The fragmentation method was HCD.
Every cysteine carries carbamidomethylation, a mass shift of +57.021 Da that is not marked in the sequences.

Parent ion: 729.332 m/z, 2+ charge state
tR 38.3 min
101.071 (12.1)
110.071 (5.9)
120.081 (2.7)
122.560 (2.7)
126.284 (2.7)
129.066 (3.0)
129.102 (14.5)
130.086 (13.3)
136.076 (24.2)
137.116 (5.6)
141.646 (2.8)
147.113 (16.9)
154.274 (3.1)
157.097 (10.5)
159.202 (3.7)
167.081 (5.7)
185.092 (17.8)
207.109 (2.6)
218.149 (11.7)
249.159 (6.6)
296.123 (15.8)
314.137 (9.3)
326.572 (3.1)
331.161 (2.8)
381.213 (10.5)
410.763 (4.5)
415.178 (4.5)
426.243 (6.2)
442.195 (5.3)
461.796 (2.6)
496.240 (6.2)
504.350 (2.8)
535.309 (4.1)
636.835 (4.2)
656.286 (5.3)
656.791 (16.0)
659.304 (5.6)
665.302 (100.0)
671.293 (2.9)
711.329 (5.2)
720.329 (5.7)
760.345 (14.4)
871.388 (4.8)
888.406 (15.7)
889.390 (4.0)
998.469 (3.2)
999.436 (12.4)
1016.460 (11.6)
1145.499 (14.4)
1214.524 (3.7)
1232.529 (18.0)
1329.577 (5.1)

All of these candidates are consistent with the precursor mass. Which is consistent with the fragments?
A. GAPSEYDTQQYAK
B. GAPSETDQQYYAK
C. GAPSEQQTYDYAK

C, GAPSEQQTYDYAK. b and y ions that find a matching peak: 10 for A, 10 for B and 14 for C.

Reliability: 0.99
Assigned peaks: 101.071 [a2]; 129.066 [b2]; 129.102 [y1-H2O]; 130.086 [y1-NH3]; 136.076 [immonium Y]; 147.113 [y1]; 157.097 [PS-CO internal]; 167.081 [PS-H2O internal]; 185.092 [PS internal]; 218.149 [y2]; 381.213 [y3]; 442.195 [b5]; 496.240 [y4]; 656.286 [y11-H2O^2]; 656.791 [y11-NH3^2]; 659.304 [y5]; 665.302 [y11^2]; 671.293 [PSEQQT internal]; 720.329 [prec-H2O^2]; 760.345 [y6]; 871.388 [y7-NH3]; 888.406 [y7]; 998.469 [y8-H2O]; 999.436 [y8-NH3]; 1016.460 [y8]; 1145.499 [y9]; 1214.524 [y10-H2O]; 1232.529 [y10]; 1329.577 [y11]